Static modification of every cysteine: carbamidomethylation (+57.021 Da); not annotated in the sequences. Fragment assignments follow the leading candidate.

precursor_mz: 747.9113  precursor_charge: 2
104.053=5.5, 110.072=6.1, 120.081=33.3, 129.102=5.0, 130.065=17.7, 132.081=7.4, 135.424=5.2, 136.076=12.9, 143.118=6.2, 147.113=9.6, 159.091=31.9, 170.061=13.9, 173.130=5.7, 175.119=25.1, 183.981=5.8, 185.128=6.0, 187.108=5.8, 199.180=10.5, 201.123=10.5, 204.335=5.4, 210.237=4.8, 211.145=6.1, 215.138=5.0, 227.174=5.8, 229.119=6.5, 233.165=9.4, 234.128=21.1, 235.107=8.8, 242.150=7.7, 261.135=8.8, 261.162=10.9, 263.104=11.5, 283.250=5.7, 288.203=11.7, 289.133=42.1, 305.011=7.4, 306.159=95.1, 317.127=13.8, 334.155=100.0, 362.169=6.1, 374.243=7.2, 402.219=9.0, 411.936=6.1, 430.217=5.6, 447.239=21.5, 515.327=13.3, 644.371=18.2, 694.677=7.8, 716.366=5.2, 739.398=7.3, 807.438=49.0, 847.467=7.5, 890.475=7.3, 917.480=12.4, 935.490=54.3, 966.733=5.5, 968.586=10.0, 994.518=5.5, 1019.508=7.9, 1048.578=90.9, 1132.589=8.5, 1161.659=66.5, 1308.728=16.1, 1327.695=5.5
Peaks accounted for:
175.12	y1
288.20	y2
515.33	y4
644.37	y5
807.44	y6
935.49	y7
1048.58	y8
1161.66	y9
1308.73	y10
334.16	b2
447.24	b3
917.48	y7-H2O
306.16	a2
739.40	prec-NH3^2
199.18	IL-CO internal
227.17	IL internal
242.15	LQ internal
374.24	FIL internal
120.08	Imm-F
136.08	Imm-Y
159.09	Imm-W
Proposed sequence: WFILQYENLLR
Estimated confidence: 95%
Modified residues: none
Calculated mass: 1493.8031 Da
Precursor error: +3.3 ppm
Intensity explained: 65%
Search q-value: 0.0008
Neutral mass: 1493.808 Da
Order not fixed by the main ion series: N8-L9

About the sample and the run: Digestion of the proteins employed trypsin. The instrument was Q Exactive HF-X, and the fragmentation method was HCD.